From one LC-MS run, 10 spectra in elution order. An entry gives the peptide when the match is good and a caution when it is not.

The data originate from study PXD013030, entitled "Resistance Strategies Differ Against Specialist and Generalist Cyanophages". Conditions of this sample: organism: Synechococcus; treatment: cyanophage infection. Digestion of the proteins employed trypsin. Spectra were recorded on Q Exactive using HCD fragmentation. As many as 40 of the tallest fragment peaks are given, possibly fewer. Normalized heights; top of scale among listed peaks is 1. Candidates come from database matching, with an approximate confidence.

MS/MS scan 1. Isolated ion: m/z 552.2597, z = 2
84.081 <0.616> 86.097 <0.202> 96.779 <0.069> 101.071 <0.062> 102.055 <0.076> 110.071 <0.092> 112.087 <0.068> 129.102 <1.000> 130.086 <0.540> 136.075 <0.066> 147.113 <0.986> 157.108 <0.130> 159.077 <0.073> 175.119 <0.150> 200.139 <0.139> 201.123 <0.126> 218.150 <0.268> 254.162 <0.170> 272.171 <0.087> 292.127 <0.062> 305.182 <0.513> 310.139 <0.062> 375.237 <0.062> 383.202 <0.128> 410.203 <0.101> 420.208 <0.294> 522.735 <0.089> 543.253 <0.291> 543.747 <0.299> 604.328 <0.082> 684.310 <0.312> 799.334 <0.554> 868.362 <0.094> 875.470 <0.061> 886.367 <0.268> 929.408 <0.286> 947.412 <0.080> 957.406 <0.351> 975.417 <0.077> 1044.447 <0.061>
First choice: not identified

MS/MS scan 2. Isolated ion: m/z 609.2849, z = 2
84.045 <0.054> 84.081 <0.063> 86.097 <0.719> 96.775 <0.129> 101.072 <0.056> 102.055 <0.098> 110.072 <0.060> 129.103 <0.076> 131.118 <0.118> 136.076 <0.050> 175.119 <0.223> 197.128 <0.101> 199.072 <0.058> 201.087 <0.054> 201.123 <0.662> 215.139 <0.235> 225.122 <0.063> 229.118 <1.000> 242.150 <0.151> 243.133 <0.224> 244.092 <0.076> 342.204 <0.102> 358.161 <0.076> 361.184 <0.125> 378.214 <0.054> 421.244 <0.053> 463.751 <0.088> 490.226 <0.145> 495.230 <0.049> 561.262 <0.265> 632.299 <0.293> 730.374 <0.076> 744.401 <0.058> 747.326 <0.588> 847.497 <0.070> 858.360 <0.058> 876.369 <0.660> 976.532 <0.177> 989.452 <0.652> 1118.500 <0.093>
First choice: no confident match

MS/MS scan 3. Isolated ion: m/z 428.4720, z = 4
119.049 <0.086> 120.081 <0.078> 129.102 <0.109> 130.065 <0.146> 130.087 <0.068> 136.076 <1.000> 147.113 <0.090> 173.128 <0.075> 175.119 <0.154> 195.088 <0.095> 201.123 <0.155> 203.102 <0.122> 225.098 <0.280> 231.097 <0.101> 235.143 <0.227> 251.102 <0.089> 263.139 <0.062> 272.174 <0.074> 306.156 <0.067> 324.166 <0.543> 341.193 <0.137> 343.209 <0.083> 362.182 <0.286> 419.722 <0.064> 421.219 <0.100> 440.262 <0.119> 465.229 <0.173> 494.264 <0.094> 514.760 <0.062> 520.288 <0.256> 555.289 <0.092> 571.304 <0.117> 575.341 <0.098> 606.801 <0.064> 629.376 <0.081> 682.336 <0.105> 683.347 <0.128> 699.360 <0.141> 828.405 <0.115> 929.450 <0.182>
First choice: AH[+15.9949]VPVYVTEQMVGHK
Assignment confidence: fair, 75%
Next best: -
Identified fragments: {"129.10": "y1-H2O", "130.09": "y1-NH3", "136.08": "immonium Y", "147.11": "y1", "173.13": "internal VT-CO", "195.09": "internal GH", "201.12": "internal VT", "203.10": "internal TE-CO", "225.10": "b2", "231.10": "internal TE", "235.14": "internal VY-CO", "263.14": "internal VY", "306.16": "b3-H2O", "324.17": "b3", "341.19": "y3", "421.22": "b4", "440.26": "y4", "465.23": "y8++", "514.76": "y9++", "520.29": "b5", "571.30": "y5", "682.34": "y6-NH3", "683.35": "b6", "699.36": "y6", "828.41": "y7", "929.45": "y8"}

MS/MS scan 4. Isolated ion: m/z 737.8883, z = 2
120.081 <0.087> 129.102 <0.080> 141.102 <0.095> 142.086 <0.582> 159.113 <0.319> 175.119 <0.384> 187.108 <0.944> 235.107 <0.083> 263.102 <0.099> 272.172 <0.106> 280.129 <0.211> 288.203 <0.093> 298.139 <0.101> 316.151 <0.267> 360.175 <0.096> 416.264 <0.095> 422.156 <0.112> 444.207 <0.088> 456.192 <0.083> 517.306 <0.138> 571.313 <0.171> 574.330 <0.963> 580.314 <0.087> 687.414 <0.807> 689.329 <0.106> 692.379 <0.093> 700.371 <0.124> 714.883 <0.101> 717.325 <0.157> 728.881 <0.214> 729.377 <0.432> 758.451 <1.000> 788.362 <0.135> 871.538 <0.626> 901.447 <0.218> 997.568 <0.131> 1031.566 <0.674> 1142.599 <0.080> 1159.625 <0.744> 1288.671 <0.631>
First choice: K[+58.0055]EQC[+57.0215]LALGTQLR
Assignment confidence: fair, 75%
Next best: -
Identified fragments: {"159.11": "a1", "175.12": "y1", "288.20": "y2", "298.14": "b2-H2O", "316.15": "b2", "416.26": "y3", "444.21": "b3", "517.31": "y4", "571.31": "y10-H2O++", "574.33": "y5", "580.31": "y10++", "687.41": "y6", "689.33": "a5", "717.33": "b5", "728.88": "parent-H2O++", "729.38": "parent-NH3++", "758.45": "y7", "788.36": "b6", "871.54": "y8", "901.45": "b7", "1031.57": "y9", "1142.60": "y10-NH3", "1159.63": "y10", "1288.67": "y11"}

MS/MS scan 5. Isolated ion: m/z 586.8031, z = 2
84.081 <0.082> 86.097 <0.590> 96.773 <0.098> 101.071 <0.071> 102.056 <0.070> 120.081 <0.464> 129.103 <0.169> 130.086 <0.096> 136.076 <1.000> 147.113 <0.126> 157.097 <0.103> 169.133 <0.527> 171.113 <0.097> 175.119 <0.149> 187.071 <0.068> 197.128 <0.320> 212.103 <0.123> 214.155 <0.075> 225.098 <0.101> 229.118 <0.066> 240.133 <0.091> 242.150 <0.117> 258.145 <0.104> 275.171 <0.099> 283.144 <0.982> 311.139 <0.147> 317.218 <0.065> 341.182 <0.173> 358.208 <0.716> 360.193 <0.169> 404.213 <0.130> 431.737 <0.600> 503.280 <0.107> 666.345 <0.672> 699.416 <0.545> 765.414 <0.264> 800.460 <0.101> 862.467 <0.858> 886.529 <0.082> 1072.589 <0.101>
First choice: YFPVYVEGAK
Assignment confidence: firm, 99%
Next best: -
Cleavage: one end was not made by the enzyme; Residues the ladder does not order: Y1-F2, G8-A9
Identified fragments: {"84.08": "immonium K-NH3", "102.06": "immonium E", "120.08": "immonium F", "129.10": "y1-H2O", "130.09": "y1-NH3", "136.08": "immonium Y", "147.11": "y1", "169.13": "internal PV-CO", "187.07": "internal EG", "197.13": "internal PV", "229.12": "internal VE", "258.15": "y3-NH3", "275.17": "y3", "283.14": "a2", "311.14": "b2", "360.19": "internal PVY", "404.21": "y4", "431.74": "y8++", "503.28": "y5", "666.35": "y6", "765.41": "y7", "862.47": "y8"}

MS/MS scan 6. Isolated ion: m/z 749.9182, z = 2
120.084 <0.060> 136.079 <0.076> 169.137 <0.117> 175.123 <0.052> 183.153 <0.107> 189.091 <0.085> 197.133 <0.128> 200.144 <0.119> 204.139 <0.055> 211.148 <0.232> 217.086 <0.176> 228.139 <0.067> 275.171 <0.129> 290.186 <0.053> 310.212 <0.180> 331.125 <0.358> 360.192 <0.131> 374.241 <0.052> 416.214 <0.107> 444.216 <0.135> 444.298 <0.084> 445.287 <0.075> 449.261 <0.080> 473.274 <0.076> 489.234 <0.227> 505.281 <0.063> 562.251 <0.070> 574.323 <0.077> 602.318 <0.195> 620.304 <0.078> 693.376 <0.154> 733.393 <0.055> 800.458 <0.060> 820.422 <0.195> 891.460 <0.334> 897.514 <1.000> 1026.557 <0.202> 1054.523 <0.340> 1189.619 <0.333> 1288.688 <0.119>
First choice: LPVYEPGLD[+14.0157]AVVGR
Assignment confidence: fair, 80%
Next best: LPVYEPGLDAVVGR[+14.0157], speculative, 5%
The site of the modification is ambiguous.
Identified fragments, taking the likeliest candidate: {"310.21": "b3", "360.19": "internal PVY", "449.26": "y9++", "473.27": "b4", "489.23": "internal PVYE", "574.32": "a5", "602.32": "b5", "693.38": "y13++", "800.46": "y8", "897.51": "y9", "1026.56": "y10", "1189.62": "y11", "1288.69": "y12"}

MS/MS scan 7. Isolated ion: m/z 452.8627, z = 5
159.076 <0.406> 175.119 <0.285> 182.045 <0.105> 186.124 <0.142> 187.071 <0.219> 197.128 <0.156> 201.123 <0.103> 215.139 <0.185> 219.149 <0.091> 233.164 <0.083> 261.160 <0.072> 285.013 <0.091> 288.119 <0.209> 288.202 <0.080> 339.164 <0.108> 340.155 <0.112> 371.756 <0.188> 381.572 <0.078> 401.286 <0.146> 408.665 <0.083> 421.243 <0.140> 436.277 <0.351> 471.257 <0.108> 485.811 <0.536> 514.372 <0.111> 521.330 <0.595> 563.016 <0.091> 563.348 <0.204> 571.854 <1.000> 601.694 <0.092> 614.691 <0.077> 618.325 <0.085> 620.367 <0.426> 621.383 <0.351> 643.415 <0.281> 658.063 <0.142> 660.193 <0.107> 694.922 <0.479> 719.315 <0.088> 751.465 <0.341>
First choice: unknown

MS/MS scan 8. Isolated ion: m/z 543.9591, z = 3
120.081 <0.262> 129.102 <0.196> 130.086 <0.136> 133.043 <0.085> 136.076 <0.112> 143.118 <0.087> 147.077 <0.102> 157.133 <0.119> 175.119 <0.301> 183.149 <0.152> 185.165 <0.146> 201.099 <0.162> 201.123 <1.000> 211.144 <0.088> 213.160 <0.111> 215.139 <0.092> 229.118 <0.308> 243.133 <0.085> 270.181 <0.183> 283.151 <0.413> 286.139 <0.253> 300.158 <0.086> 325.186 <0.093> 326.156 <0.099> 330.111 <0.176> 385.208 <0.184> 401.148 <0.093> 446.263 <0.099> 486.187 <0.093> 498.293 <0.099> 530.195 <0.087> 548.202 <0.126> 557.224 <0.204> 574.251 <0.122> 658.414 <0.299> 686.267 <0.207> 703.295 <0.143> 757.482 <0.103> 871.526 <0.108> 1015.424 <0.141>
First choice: EAM[+15.9949]AEPLNVIVEAVK isolated at M+1
Assignment confidence: good, 90%
Next best: -
Residues the ladder does not order: E1-E5, P6-L7, I10-V11, E12-K15
Identified fragments: {"129.10": "y1-H2O", "130.09": "y1-NH3", "330.11": "b3-H2O", "401.15": "b4-H2O", "446.26": "y4", "530.20": "b5-H2O", "548.20": "b5", "658.41": "y6", "757.48": "y7", "871.53": "y8"}

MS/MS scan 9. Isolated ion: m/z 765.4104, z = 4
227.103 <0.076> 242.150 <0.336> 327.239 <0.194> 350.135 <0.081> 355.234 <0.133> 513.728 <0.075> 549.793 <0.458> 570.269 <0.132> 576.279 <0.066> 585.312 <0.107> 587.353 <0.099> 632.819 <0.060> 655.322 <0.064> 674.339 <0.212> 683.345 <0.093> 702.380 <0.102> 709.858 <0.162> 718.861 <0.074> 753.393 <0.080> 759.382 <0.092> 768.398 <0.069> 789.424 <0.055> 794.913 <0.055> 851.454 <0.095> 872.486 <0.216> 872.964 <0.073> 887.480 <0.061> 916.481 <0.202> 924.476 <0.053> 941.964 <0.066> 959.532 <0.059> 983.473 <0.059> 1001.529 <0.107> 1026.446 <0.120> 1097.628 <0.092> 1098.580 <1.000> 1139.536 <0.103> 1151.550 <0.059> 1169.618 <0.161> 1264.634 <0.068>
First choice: AIGLPLYAAEGHGSPAITAVAPEGIDAE[+14.0157]ALR[+14.0157]
Assignment confidence: speculative, 25%
Next best: AIGLPLYAAEGHGSPAITAVAPEGID[+14.0157]AE[+14.0157]ALR, speculative, 10%
The site of the modification is ambiguous.
Identified fragments, taking the likeliest candidate: {"227.10": "internal PE", "242.15": "b3", "327.24": "a4", "355.23": "b4", "549.79": "y10++", "585.31": "y11++", "587.35": "y5", "702.38": "y6", "753.39": "b16++", "851.45": "b18-H2O++", "872.49": "y8", "1001.53": "y9", "1098.58": "y10", "1169.62": "y11"}

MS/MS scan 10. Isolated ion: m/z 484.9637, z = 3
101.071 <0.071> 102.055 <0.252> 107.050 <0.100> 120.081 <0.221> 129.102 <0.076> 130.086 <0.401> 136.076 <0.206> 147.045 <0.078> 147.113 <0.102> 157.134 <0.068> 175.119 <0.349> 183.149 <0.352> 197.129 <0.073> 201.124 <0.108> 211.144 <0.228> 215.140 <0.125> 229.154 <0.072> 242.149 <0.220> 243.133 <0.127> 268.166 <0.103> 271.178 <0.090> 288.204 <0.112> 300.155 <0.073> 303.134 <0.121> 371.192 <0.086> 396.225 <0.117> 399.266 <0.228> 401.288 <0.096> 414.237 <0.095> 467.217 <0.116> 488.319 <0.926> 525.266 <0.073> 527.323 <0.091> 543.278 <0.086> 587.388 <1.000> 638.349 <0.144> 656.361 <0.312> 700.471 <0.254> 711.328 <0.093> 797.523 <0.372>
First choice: IQATLEPLVS[+27.9949]LLK
Assignment confidence: good, 85%
Next best: -
Residues the ladder does not order: I1-Q2, A3-T4, S10-L12
Identified fragments: {"101.07": "immonium Q", "102.06": "immonium E", "129.10": "y1-H2O", "130.09": "y1-NH3", "147.11": "y1", "183.15": "internal PL-CO", "197.13": "internal TL-H2O", "211.14": "internal PL", "215.14": "internal TL", "242.15": "b2", "396.23": "b4-H2O", "399.27": "y7++", "414.24": "b4", "488.32": "y4", "527.32": "b5", "587.39": "y5", "638.35": "b6-H2O", "656.36": "b6", "700.47": "y6", "797.52": "y7"}